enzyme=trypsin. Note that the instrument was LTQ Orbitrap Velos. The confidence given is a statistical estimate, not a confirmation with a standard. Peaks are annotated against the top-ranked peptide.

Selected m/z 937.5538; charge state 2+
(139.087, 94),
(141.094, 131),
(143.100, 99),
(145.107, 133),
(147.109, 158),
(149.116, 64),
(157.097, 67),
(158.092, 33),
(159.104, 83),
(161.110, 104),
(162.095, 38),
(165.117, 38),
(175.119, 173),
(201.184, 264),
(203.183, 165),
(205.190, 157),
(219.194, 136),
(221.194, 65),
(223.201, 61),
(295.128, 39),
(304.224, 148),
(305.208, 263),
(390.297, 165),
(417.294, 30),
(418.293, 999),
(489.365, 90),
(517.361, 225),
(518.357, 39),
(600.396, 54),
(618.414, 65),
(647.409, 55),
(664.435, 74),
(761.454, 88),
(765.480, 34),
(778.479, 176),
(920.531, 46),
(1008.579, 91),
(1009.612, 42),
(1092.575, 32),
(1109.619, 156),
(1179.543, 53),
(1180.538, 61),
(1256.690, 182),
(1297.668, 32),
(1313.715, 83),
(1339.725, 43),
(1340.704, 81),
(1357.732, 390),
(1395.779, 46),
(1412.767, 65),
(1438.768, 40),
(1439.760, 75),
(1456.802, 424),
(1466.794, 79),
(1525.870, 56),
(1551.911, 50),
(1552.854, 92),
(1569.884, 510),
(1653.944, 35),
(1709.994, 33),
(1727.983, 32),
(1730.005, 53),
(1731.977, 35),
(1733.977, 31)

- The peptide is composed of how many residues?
  Number of residues: 11.

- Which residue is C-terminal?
  Arginine, written R.

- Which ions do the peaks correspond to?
  158.09	y1-NH3+
175.12	y1+
390.30	a1+
418.29	b1+
489.37	a2+
517.36	b2+
600.40	b3-H2O+
618.41	b3+
647.41	y3-NH3+
664.44	y3+
761.45	y4-NH3+
765.48	b4+
778.48	y4+
1008.58	y6+
1092.58	y7-NH3+
1109.62	y7+
1256.69	y8+
1339.73	y9-H2O+
1340.70	y9-NH3+
1357.73	y9+
1438.77	y10-H2O+
1439.76	y10-NH3+
1456.80	y10+

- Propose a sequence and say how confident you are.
  * [iTRAQ8plex]-LVTFTTENGK[iTRAQ8plex]R - 99%

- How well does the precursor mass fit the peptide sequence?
  The m/z calculates to 937.5514, so the error is +2.5 ppm.